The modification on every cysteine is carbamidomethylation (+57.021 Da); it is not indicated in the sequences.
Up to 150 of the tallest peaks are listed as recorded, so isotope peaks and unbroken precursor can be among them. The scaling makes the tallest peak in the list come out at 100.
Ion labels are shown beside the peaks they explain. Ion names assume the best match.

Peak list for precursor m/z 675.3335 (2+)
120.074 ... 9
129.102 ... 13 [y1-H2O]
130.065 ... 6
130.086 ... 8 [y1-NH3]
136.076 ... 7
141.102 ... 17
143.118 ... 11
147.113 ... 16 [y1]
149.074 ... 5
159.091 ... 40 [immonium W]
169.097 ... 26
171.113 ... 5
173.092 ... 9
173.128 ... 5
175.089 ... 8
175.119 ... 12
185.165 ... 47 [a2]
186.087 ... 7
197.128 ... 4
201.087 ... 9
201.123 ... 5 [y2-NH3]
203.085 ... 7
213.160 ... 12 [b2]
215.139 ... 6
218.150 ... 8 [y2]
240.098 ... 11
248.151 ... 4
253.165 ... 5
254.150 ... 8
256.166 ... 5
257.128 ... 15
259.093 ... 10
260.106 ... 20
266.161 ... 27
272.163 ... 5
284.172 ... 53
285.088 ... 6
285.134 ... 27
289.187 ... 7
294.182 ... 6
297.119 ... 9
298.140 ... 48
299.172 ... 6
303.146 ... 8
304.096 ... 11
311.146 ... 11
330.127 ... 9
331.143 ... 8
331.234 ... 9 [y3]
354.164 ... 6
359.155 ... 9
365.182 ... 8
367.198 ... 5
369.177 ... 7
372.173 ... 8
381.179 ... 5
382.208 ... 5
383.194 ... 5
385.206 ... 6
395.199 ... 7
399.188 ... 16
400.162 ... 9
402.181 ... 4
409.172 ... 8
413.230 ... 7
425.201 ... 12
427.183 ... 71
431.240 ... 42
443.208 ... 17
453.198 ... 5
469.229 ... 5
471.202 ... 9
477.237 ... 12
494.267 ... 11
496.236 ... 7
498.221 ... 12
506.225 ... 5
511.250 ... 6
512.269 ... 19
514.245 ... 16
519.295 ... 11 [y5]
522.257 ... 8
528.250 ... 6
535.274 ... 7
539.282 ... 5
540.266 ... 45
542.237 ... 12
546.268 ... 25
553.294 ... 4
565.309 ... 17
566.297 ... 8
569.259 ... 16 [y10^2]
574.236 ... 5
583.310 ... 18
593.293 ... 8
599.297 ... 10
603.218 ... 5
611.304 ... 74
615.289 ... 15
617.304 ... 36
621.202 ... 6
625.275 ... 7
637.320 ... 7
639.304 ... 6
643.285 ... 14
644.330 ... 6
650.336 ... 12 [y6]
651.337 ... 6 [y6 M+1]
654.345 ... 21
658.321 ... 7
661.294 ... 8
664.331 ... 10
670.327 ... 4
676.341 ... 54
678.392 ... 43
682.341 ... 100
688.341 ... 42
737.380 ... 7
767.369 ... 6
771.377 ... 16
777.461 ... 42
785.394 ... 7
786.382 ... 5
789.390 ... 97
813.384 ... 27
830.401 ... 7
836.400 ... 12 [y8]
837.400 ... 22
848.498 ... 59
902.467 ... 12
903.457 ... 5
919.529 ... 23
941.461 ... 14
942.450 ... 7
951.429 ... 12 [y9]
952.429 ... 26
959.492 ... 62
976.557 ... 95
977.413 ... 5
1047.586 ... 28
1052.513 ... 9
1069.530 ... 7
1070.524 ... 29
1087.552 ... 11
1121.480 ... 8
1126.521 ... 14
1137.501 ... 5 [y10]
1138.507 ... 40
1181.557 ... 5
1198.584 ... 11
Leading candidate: LVWDGEMGMIAK
Match confidence: 90%
PTMs: none; Elemental formula: C60H96N14O17S2; Calculated monoisotopic mass: 1348.6519 Da; Precursor mass error: +0.4 ppm; Bonds covered: 8 of 11; Observed mass: 1348.652 Da; Stretches of unproven order: L1-V2, G5-E6, G8-M9

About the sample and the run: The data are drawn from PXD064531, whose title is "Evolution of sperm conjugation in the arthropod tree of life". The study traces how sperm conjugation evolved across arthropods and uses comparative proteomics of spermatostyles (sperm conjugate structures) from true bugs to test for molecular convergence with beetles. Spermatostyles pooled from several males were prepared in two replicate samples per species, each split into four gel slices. Conditions of this sample: organism: Cuerna striata; material: spermatostyles (pooled from several males); extract: SDS-PAGE gel slice, in-gel tryptic digest; fraction: gel slice 3. Proteolysis: trypsin. The mass spectrometer was Orbitrap Fusion Lumos.